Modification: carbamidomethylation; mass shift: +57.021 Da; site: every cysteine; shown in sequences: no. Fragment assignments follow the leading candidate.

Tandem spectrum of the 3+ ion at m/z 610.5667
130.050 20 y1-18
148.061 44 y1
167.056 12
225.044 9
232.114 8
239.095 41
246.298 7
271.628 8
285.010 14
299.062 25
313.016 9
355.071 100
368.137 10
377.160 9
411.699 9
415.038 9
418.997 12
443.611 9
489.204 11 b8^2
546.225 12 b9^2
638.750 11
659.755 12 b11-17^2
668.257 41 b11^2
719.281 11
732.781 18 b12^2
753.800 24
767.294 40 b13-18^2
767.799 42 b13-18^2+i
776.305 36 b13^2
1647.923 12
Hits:
* GDQHQHHHNEDESME 90%
Modified residues: none
Chemical formula: C71H100N26O30S
Bonds covered: 6 of 14
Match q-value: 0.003
Residues the ladder does not order: G1-H8, E10-D11

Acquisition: Proteolysis was carried out with trypsin. These are HCD spectra.